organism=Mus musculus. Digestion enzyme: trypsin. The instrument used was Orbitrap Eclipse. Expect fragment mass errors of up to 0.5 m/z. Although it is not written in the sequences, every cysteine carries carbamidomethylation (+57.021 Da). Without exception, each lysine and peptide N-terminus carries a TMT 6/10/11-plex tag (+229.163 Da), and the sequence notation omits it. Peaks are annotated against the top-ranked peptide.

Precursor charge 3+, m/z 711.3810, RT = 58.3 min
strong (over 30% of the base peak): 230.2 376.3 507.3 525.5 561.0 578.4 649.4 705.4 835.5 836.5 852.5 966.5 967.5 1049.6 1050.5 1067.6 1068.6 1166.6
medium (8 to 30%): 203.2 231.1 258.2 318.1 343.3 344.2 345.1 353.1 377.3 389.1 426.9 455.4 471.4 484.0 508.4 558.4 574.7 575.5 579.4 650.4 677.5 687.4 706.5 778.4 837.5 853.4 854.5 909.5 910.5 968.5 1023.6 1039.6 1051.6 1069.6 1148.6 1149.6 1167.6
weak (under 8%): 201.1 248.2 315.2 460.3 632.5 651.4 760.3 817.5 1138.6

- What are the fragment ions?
  315.2: a1 | 343.3: b1 | 376.3: y1 | 377.3: y1 isotope | 426.9: b5 2+ | 455.4: b6 2+ | 471.4: b2 | 484.0: y7 2+ or b7 2+ | 507.3: y2 | 508.4: y2 isotope | 525.5: b8-H2O 2+ | 558.4: b3 | 578.4: y3 | 579.4: y3 isotope | 649.4: y4 | 650.4: y4 isotope | 687.4: b4-H2O | 778.4: y5 | 817.5: y6-H2O | 835.5: y6 | 836.5: y6 isotope | 852.5: b5 | 853.4: b5 isotope | 909.5: b6 | 910.5: b6 isotope | 966.5: y7 or b7 | 1067.6: b8 | 1068.6: b8 isotope | 1138.6: a9 | 1148.6: b9-H2O or y9-H2O | 1166.6: y9 or b9

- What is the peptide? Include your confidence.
    LQSFFGGTVMGEAAMK: 99%